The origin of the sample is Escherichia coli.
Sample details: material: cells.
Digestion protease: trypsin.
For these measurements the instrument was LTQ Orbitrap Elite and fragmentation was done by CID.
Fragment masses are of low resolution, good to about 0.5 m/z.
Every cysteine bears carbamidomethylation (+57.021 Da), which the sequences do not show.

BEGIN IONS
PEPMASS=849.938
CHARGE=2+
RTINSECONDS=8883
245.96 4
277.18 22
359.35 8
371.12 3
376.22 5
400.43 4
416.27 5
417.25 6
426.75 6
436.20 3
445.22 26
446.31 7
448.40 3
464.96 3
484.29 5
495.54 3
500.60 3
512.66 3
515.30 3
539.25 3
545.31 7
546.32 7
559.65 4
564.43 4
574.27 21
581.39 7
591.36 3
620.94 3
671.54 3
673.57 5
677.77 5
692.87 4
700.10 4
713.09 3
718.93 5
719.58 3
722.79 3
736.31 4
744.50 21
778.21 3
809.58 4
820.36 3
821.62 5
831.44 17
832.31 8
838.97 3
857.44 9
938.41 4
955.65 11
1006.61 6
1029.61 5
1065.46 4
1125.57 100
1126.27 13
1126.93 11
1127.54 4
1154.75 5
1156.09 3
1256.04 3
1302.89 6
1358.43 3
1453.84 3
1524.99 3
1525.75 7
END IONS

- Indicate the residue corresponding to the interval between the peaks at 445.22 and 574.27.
  Observed difference: 129.05. Matching residue: glutamate (E). Residue mass: 129.04.

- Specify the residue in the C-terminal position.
  R = arginine.

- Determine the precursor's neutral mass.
  By the relation M = (m/z − 1.00728) × 2, M is 1697.861 Da.

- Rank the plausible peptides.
  [Gln->pyro-Glu]-QSVFEPGNIAQWIAR 99%

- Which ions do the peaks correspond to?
  y3: 359.35
a4: 417.25
b4: 445.22
b4+i: 446.31
y4: 545.31
b5: 574.27
y5: 673.57
y6: 744.50
y7: 857.44
b9-NH3: 938.41
b9: 955.65
y10: 1125.57
b11: 1154.75
b13: 1453.84

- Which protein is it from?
  DNA mismatch repair protein MutL (mutL, Q8XDN4), residues 549 to 563.

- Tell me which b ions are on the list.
  b4, b5, b9, b11 and b13.